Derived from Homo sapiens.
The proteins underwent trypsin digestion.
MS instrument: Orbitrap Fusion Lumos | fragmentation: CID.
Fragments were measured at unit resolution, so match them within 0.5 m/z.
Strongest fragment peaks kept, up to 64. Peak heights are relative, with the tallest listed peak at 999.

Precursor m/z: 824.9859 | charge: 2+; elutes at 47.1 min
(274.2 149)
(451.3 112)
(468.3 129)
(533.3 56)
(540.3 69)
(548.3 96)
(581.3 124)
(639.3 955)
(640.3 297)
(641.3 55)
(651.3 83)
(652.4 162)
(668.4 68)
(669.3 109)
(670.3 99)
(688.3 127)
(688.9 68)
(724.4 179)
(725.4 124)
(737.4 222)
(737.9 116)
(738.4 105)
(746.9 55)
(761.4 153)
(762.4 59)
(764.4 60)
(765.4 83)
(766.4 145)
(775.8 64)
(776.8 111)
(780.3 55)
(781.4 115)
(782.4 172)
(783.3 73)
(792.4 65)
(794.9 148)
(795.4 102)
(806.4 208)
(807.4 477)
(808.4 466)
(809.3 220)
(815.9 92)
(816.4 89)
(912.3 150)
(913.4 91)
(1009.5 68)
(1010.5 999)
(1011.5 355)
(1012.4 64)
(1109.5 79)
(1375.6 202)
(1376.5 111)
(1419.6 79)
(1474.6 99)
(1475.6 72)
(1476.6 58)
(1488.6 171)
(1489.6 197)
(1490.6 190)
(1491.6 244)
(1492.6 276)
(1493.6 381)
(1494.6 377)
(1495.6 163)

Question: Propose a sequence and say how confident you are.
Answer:
  [+304.2071]-K[+304.2071]ASDVHEVR, probability 0.98

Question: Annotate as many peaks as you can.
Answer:
mz,ion
274.2,y2+
540.3,y4+
639.3,y5+
640.3,y5+ M+1
688.3,b7++
737.4,b1+
780.3,a2+
815.9,prec-H2O++
912.3,y8+
913.4,y8+ M+1
1010.5,b4+
1011.5,b4+ M+1
1109.5,b5+
1375.6,b7+
1376.5,b7+ M+1
1474.6,b8+
1475.6,b8+ M+1